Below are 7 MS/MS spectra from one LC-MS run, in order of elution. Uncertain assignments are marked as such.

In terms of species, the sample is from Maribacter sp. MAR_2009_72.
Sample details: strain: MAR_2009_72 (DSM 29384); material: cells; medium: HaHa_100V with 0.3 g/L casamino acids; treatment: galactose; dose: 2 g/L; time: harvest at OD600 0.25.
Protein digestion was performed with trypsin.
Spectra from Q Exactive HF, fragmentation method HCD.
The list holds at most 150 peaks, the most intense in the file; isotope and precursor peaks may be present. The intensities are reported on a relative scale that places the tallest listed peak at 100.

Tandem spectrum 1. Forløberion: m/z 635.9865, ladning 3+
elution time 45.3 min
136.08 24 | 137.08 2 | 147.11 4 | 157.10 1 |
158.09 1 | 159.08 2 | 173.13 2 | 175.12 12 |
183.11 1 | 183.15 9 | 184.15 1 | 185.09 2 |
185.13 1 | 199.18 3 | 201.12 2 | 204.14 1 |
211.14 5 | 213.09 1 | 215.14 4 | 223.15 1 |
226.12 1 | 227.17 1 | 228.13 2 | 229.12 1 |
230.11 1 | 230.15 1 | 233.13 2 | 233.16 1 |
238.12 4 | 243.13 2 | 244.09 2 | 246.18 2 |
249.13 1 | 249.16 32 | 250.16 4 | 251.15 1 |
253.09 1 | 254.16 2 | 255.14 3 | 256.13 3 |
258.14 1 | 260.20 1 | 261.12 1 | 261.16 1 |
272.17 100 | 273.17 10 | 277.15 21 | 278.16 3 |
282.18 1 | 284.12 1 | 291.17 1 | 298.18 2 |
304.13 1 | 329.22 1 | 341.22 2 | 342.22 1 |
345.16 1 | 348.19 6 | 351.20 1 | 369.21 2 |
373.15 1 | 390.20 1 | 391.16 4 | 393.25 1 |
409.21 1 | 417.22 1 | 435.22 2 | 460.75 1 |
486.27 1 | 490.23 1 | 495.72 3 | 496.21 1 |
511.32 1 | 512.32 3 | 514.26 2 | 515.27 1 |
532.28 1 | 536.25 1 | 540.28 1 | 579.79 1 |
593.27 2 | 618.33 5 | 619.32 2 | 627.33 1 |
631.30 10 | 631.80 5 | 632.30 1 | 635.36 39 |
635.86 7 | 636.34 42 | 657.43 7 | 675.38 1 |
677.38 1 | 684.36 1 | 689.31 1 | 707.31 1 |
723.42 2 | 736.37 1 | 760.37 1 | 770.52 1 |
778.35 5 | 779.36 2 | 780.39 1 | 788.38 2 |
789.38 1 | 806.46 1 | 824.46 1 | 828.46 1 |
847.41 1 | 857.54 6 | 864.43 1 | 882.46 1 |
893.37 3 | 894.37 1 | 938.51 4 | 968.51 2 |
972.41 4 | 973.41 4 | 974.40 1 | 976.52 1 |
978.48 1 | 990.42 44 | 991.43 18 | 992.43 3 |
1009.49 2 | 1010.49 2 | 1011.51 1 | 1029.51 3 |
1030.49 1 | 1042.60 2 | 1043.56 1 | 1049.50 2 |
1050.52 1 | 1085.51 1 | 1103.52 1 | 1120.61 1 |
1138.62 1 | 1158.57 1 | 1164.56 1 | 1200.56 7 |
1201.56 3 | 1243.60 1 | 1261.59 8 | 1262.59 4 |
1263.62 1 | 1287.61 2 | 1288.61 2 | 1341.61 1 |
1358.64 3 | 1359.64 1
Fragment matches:
y1 +R: 175.12
y2 +P: 272.17
y8: 864.43
y9++ +N(deam): 490.23
y12 +PNA: 1261.59
y12++: 631.30
y14++ +PI: 736.37
b2 +YL: 277.15
b3 +A: 348.19
b4 +S: 435.22
b5 +P: 532.28
y1-NH3: 158.09
y2-NH3: 255.14
y8-NH3: 847.41
b4-H2O: 417.22
b5-H2O: 514.26
a2: 249.16
int SP-CO: 157.10
int AS: 159.08
int PI-CO: 183.15
int SP: 185.09
int LA: 185.13
int PI: 211.14
int DP: 213.09
int ASP-H2O: 238.12
int AN(deam)G: 244.09
int ASP: 256.13
int SPI: 298.18
int LASP: 369.21
immonium Y: 136.08
immonium Y isotope: 137.08
int PI-CO isotope: 184.15
a2 isotope: 250.16
y2 isotope: 273.17
b2 isotope: 278.16
b5-H2O isotope: 515.27
y12++ isotope: 631.80
y12++ 2nd isotope: 632.30
y12 isotope: 1262.59
Interpretation: YLASPIPNAN(deam)GPHVSDPR (confidence 60%) or YLASPIPN(deam)ANGPHVSDPR (confidence 35%)
These differ only in where the modification sits.

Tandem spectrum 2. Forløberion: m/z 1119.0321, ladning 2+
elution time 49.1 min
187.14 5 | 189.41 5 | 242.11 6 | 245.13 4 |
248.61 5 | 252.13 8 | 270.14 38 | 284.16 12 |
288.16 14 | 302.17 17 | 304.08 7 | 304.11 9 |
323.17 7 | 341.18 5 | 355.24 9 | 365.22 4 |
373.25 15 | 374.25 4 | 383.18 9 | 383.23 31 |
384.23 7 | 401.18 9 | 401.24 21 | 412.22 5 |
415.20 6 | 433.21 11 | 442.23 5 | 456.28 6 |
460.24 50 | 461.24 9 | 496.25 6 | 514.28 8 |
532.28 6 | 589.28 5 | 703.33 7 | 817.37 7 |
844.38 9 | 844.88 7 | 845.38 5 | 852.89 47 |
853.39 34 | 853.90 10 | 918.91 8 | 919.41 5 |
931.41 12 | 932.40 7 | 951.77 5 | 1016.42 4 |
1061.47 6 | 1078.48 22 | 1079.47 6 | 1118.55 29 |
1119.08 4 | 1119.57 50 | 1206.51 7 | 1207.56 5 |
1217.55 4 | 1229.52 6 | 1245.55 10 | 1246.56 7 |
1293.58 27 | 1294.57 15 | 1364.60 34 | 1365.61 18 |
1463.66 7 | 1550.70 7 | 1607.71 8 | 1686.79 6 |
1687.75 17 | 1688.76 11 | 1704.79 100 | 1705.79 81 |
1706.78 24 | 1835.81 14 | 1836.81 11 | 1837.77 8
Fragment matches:
y4: 460.24
y5 +E: 589.28
y6 +N: 703.33
y7 +N: 817.37
y8 +N: 931.41
y9 +F: 1078.48
y10 +Q: 1206.51
y11 +S: 1293.58
y12 +A: 1364.60
y13 +V: 1463.66
y14 +S: 1550.70
y15 +G: 1607.71
y16 +P: 1704.79
y16++: 852.89
y17 +M: 1835.81
b3 +VST: 288.16
b4 +I: 401.24
b5 +M: 532.28
y4-H2O: 442.23
y9-NH3: 1061.47
y16-H2O: 1686.79
y16-NH3: 1687.75
y16-NH3++: 844.38
b3-H2O: 270.14
b4-H2O: 383.23
b5-H2O: 514.28
a4: 373.25
int PGS: 242.11
int IM: 245.13
int STI-H2O: 284.16
int STI: 302.17
int PGSV: 341.18
int PGSVA: 412.22
int STIM: 433.21
a4 isotope: 374.25
b4-H2O isotope: 384.23
y4 isotope: 461.24
y16-NH3++ isotope: 844.88
y16-NH3++ 2nd isotope: 845.38
y16++ isotope: 853.39
y16++ 2nd isotope: 853.90
y9 isotope: 1079.47
y11 isotope: 1294.57
y12 isotope: 1365.61
y16-NH3 isotope: 1688.76
y16 isotope: 1705.79
y16 2nd isotope: 1706.78
y17 isotope: 1836.81
Interpretation: VSTIMPGSVASQFNNNEPSEK isolated at M+1 (confidence 99%)
Mods: none
Stretches of unproven order: V1-T3, P18-K21

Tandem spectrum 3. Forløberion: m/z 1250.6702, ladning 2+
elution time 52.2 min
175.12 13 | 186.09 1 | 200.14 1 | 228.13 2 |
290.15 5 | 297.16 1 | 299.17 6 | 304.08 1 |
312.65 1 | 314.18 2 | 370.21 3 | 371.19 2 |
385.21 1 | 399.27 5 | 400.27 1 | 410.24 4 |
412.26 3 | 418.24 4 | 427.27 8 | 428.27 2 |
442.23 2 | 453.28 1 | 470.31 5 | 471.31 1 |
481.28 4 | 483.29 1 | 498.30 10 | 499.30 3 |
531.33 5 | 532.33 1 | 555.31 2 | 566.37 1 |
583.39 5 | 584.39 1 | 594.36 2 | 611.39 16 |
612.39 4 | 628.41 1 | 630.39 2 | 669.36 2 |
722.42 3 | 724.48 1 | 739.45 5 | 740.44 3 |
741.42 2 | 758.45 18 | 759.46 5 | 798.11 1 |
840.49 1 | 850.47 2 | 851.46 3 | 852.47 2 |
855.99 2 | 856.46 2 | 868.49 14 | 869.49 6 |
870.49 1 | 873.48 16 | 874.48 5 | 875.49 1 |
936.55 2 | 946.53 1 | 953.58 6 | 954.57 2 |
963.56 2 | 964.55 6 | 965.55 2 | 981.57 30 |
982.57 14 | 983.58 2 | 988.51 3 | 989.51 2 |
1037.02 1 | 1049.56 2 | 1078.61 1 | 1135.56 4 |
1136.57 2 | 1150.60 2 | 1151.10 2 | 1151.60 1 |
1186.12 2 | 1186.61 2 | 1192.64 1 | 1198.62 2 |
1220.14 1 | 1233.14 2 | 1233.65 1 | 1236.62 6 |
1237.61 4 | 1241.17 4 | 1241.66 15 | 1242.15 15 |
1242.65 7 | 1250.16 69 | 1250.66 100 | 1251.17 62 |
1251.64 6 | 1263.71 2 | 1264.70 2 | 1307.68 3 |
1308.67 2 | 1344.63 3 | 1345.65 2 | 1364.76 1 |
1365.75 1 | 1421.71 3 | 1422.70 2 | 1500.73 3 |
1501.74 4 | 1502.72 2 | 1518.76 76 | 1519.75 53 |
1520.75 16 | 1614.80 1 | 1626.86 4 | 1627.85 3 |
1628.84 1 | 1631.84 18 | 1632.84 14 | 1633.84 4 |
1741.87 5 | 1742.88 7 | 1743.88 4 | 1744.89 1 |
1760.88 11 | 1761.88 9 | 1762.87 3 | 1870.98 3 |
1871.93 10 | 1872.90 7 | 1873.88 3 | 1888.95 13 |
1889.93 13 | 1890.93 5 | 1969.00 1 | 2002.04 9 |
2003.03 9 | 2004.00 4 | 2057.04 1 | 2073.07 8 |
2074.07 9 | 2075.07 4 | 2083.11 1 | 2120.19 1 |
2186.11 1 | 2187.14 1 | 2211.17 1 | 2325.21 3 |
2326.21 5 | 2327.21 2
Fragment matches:
y1 +R: 175.12
y2 +D: 290.15
y3 +K: 418.24
y4 +L: 531.33
y5 +V: 630.39
y6 +Q: 758.45
y7 +D: 873.48
y8 +D: 988.51
y10 +TF: 1236.62
y12 +NA: 1421.71
y13 +P: 1518.76
y14 +L: 1631.84
y15 +E: 1760.88
y16 +Q: 1888.95
y17 +I: 2002.04
y18 +A: 2073.07
y20++ +NI: 1150.60
y21++ +A: 1186.12
b2 +KA: 200.14
b3 +N: 314.18
b4 +I: 427.27
b5 +A: 498.30
b6 +I: 611.39
b7 +Q: 739.45
b8 +E: 868.49
b9 +L: 981.57
b12 +PNA: 1263.71
b13 +T: 1364.76
b15 +FD: 1626.86
b16 +D: 1741.87
b18 +QV: 1969.00
b21 +LKD: 2325.21
y6-NH3: 741.42
y7-NH3: 856.46
y14-NH3: 1614.80
y15-H2O: 1742.88
y16-NH3: 1871.93
b3-NH3: 297.16
b4-NH3: 410.24
b5-NH3: 481.28
b6-NH3: 594.36
b7-NH3: 722.42
b8-H2O: 850.47
b8-NH3: 851.46
b9-H2O: 963.56
b9-NH3: 964.55
a4: 399.27
a5: 470.31
a6: 583.39
a8: 840.49
a9: 953.58
parent-H2O++: 1241.17
parent-NH3++: 1241.66
parent++: 1250.16
int AN: 186.09
int NI: 228.13
int ANI: 299.17
int ANIA: 370.21
int IQE: 371.19
int NIAI: 412.26
int AIQE: 442.23
a4 isotope: 400.27
b4 isotope: 428.27
b5 isotope: 499.30
y4 isotope: 532.33
b6 isotope: 612.39
y6 isotope: 759.46
b8-NH3 isotope: 852.47
b8 isotope: 869.49
b8 2nd isotope: 870.49
y7 isotope: 874.48
y7 2nd isotope: 875.49
b9-NH3 isotope: 965.55
b9 isotope: 982.57
b9 2nd isotope: 983.58
y8 isotope: 989.51
y20++ isotope: 1151.10
y20++ 2nd isotope: 1151.60
y21++ isotope: 1186.61
y10 isotope: 1237.61
parent-NH3++ isotope: 1242.15
parent-NH3++ 2nd isotope: 1242.65
parent++ isotope: 1250.66
parent++ 2nd isotope: 1251.17
b13 isotope: 1365.75
y13 isotope: 1519.75
y13 2nd isotope: 1520.75
b15 isotope: 1627.85
y14 isotope: 1632.84
y14 2nd isotope: 1633.84
y15-H2O isotope: 1743.88
y15-H2O 2nd isotope: 1744.89
y15 isotope: 1761.88
y15 2nd isotope: 1762.87
y17 isotope: 2003.03
y18 isotope: 2074.07
y18 2nd isotope: 2075.07
b21 isotope: 2326.21
b21 2nd isotope: 2327.21
Interpretation: KANIAIQELPNATFDDQVLKDR isolated at M+1 (confidence 99%)
Mods: none
Stretches of unproven order: N11-A12

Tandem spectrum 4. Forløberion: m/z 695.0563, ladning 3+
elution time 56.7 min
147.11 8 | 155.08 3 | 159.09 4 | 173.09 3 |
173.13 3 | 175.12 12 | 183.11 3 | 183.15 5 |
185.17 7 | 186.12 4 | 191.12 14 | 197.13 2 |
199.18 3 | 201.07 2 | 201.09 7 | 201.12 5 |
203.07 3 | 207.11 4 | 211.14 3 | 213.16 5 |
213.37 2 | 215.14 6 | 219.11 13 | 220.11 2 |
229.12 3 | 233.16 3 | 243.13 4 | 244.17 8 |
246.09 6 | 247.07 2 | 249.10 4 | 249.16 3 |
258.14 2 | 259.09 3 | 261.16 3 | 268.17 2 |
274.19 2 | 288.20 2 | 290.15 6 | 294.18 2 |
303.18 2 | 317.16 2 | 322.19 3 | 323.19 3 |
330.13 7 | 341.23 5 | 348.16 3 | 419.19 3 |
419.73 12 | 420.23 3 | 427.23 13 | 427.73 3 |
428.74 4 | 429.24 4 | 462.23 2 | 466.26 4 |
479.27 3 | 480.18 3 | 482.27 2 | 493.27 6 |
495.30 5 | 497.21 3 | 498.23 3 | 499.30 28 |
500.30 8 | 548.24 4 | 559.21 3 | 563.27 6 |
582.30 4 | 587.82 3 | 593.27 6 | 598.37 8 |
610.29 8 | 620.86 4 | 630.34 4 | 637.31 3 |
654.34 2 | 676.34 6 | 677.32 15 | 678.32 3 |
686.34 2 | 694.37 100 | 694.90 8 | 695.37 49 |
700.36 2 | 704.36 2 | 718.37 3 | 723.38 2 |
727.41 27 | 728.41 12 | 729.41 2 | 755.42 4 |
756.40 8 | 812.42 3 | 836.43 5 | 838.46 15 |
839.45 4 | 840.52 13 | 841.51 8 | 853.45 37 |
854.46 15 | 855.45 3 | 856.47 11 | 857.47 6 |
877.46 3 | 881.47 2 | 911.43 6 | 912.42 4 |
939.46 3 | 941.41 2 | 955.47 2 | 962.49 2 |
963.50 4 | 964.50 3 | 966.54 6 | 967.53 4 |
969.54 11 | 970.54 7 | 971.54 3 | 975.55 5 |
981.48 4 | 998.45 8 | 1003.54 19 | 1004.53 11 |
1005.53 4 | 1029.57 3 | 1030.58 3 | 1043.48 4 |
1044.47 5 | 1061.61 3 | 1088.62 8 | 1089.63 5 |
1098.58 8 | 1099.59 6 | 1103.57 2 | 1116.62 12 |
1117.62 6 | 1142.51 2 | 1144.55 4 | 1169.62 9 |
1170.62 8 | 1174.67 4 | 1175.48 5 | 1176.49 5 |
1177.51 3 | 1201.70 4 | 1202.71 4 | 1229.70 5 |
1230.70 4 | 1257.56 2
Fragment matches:
y1 +K: 147.11
y2 +P: 244.17
y7: 756.40
y8 +P: 853.45
y8++: 427.23
y9 +L: 966.54
b3 +RAL: 341.23
b5 +PG: 495.30
b7 +PY: 755.42
b8 +T: 856.47
b8++: 428.74
b9 +F: 1003.54
b10 +I: 1116.62
b11 +L: 1229.70
y8-NH3: 836.43
b8-H2O: 838.46
b8-H2O++: 419.73
b9-H2O++: 493.27
a10: 1088.62
int LPG: 268.17
int GPYT: 419.19
int PGNNN: 497.21
int PGNNNL: 610.29
b8-H2O++ isotope: 420.23
y8++ isotope: 427.73
b8++ isotope: 429.24
b8-H2O isotope: 839.45
y8 isotope: 854.46
y8 2nd isotope: 855.45
b8 isotope: 857.47
b9 isotope: 1004.53
a10 isotope: 1089.63
b10 isotope: 1117.62
b11 isotope: 1230.70
Interpretation: RALPGPYTFILPGNNNLPK isolated at M+1 (confidence 99%)
Mods: none
Stretches of unproven order: R1-L3, P4-G5, P6-Y7, G13-L17

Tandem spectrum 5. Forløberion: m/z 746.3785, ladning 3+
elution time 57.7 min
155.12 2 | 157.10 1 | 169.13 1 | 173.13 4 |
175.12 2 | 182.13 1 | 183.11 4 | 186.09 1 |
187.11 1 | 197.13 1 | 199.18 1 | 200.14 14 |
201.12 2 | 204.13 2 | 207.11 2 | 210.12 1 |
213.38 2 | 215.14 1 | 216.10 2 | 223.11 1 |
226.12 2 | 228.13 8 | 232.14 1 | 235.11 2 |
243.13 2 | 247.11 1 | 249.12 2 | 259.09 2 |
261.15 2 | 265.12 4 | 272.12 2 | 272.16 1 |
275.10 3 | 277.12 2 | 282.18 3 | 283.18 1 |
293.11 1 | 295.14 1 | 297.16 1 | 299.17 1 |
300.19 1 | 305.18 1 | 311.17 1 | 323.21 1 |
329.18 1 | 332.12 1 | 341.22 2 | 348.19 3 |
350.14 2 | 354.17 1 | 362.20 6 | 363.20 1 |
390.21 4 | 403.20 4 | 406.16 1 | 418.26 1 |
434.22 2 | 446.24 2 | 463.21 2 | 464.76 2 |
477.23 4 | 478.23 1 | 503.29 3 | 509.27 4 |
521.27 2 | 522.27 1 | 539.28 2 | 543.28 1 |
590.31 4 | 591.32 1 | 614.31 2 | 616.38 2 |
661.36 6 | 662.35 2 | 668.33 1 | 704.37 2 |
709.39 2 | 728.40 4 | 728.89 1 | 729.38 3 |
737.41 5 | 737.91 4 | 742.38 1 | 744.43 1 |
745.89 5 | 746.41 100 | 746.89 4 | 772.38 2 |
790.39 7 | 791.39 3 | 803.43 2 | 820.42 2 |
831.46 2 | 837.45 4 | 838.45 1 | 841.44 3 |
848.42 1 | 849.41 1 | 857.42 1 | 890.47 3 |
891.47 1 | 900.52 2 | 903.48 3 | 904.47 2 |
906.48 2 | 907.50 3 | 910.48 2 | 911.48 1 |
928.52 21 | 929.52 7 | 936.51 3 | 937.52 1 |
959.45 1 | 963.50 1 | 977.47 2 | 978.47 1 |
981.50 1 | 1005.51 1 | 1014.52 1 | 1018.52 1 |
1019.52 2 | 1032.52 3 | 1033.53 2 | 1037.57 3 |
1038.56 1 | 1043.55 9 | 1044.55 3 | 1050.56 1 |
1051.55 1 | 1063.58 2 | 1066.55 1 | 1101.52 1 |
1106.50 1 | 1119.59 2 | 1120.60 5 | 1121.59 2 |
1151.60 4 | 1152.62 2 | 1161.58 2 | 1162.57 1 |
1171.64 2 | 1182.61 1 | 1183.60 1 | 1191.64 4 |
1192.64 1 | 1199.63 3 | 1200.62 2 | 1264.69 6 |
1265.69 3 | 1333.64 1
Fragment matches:
y2 +GK: 204.13
y3 +T: 305.18
y4 +G: 362.20
y5 +D: 477.23
y6 +I: 590.31
y7 +A: 661.36
y8 +E: 790.39
y9 +L: 903.48
y10 +E: 1032.52
y11 +E: 1161.58
b2 +NI: 228.13
b3 +A: 299.17
b7: 742.38
b8 +V: 841.44
b12: 1333.64
y2-NH3: 187.11
y8-H2O: 772.38
y10-H2O: 1014.52
b2-H2O: 210.12
b5-NH3: 539.28
b6-NH3: 668.33
b9-H2O: 910.48
a2: 200.14
int GTG: 216.10
int AKE-H2O: 311.17
int AKE: 329.18
int FEE: 406.16
y5 isotope: 478.23
y6 isotope: 591.32
y7 isotope: 662.35
y8 isotope: 791.39
b9-H2O isotope: 911.48
y10 isotope: 1033.53
Interpretation: NIAKEEGVSFEELEAIDGTGK isolated at M+1 (confidence 90%)
Mods: none
Stretches of unproven order: N1-I2, K4-G7, S9-F10, G20-K21

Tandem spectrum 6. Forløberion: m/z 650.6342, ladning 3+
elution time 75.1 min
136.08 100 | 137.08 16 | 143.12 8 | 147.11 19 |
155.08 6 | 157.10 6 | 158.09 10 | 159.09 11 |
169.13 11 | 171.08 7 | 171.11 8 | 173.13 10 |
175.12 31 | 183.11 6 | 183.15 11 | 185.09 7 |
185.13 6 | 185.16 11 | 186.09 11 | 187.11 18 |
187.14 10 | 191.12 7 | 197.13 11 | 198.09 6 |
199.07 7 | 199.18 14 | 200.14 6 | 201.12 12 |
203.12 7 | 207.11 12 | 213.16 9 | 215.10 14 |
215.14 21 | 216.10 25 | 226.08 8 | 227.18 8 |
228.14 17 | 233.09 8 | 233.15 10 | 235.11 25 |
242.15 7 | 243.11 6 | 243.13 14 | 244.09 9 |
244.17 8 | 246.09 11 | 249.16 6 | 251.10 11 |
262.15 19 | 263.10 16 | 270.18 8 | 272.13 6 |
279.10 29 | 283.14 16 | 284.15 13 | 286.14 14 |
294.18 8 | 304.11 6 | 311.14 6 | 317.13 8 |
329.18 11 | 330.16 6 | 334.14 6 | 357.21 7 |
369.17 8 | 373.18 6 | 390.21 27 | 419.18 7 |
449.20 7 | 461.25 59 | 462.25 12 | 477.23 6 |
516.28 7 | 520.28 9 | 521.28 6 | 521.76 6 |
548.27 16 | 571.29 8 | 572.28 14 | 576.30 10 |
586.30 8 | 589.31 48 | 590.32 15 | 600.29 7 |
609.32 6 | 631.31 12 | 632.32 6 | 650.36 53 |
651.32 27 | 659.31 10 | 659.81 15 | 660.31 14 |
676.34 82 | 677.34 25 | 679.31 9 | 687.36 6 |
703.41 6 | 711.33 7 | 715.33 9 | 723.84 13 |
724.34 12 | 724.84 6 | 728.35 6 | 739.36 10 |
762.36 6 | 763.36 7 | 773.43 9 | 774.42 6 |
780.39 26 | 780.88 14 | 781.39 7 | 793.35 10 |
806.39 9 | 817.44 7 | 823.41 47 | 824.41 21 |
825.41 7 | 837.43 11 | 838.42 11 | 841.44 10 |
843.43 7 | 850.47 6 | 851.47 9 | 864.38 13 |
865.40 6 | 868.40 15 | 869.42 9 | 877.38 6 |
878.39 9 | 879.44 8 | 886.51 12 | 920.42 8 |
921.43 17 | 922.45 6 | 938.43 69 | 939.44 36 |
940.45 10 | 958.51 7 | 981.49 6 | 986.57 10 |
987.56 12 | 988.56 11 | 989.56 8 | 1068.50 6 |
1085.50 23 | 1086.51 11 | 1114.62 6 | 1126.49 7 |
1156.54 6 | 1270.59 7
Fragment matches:
y1 +R: 175.12
y2 +S: 262.15
y3 +Q: 390.21
y4 +A: 461.25
y5 +Q: 589.31
y6 +S: 676.34
y7 +F: 823.41
y8 +D: 938.43
y9 +F: 1085.50
y10 +A: 1156.54
y11 +N: 1270.59
b2 +YD: 279.10
b5 +VGL: 548.27
b6 +M: 679.31
b7 +N: 793.35
b10 +AFD: 1126.49
y1-NH3: 158.09
y3-NH3: 373.18
y5-H2O: 571.29
y5-NH3: 572.28
y6-NH3: 659.31
y7-NH3: 806.39
y8-H2O: 920.42
a2: 251.10
a5: 520.28
int GL-CO: 143.12
int VG: 157.10
int GL: 171.11
int NA: 186.09
int DV-CO: 187.11
int SQ-H2O: 198.09
int FS-CO: 207.11
int DV: 215.10
int SQ: 216.10
int FS: 235.11
int MN: 246.09
int FD: 263.10
int VGL: 270.18
int DVG: 272.13
int MNA: 317.13
int AFD: 334.14
immonium Y: 136.08
immonium Y isotope: 137.08
y4 isotope: 462.25
a5 isotope: 521.28
y6-NH3 isotope: 660.31
y6 isotope: 677.34
y7 isotope: 824.41
y8-H2O isotope: 921.43
y8 isotope: 939.44
y8 2nd isotope: 940.45
y9 isotope: 1086.51
Interpretation: YDVGLMNAFDFSQAQSR isolated at M+1 (confidence 99%)
Mods: none
Stretches of unproven order: Y1-D2, V3-L5

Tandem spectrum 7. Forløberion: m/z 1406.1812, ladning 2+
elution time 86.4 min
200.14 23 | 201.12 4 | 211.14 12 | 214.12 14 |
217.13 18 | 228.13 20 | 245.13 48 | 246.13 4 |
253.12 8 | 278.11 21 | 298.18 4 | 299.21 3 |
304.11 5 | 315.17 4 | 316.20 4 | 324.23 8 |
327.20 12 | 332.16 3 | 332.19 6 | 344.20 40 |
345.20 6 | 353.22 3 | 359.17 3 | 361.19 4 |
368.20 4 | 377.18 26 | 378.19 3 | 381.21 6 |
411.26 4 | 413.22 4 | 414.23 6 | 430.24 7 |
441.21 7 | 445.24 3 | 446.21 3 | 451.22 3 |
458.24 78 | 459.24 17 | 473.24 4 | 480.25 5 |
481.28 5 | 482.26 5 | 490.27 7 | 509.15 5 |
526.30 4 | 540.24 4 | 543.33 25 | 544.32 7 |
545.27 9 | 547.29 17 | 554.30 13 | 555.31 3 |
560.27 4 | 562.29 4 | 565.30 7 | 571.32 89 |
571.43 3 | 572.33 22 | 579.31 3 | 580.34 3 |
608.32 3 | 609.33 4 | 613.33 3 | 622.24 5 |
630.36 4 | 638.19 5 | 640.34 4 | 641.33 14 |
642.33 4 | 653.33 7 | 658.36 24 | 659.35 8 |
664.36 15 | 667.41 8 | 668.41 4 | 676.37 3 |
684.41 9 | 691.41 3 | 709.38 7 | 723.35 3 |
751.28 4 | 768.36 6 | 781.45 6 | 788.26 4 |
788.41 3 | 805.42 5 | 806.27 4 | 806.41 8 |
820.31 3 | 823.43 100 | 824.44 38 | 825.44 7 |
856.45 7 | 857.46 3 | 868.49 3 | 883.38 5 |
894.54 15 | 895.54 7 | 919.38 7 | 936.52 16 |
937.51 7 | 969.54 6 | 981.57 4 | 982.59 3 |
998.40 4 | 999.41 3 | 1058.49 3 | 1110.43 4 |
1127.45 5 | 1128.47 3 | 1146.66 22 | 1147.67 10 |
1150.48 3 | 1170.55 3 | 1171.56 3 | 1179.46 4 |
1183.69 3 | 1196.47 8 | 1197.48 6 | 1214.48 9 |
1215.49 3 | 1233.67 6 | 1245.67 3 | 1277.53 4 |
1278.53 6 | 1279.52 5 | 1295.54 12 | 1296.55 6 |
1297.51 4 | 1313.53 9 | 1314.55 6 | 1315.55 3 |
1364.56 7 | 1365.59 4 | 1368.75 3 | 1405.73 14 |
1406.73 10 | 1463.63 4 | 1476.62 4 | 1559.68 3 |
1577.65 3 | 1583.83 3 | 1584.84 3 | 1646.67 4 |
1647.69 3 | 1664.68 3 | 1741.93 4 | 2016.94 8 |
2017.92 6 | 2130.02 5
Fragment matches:
y2 +SF: 253.12
y4 +NI: 480.25
y5 +V: 579.31
y7 +PF: 823.43
y8 +I: 936.52
y10 +PI: 1146.66
y11 +S: 1233.67
b2 +YN: 278.11
b3 +V: 377.18
b4 +L: 490.27
b5 +Y: 653.33
b6 +D: 768.36
b7 +D: 883.38
b8 +D: 998.40
b9 +E: 1127.45
b10 +S: 1214.48
b12 +VY: 1476.62
b13 +T: 1577.65
b14 +S: 1664.68
y5-NH3: 562.29
y7-H2O: 805.42
y7-NH3: 806.41
b3-H2O: 359.17
b4-NH3: 473.24
b9-NH3: 1110.43
b10-H2O: 1196.47
b11-H2O: 1295.54
b14-H2O: 1646.67
int SPI: 298.18
int NIS: 315.17
int PII: 324.23
int NVL: 327.20
int PFV: 344.20
int FVN: 361.19
int SPII: 411.26
int VNIS: 414.23
int SVYT: 451.22
int PFVN: 458.24
int YDDD: 509.15
int PFVNI: 571.32
int PFVNIS: 658.36
int PFV isotope: 345.20
b3 isotope: 378.19
int PFVN isotope: 459.24
int PFVNI isotope: 572.33
int PFVNIS isotope: 659.35
y7 isotope: 824.44
y7 2nd isotope: 825.44
b8 isotope: 999.41
y10 isotope: 1147.67
b10-H2O isotope: 1197.48
b10 isotope: 1215.49
b11-H2O isotope: 1296.55
b14-H2O isotope: 1647.69
Interpretation: YNVLYDDDESVYTSPIIPFVNISF isolated at M+1 (confidence 99%)
Mods: none
Stretches of unproven order: Y1-N2, V11-Y12, P15-I16, P18-F19, N21-I22, S23-F24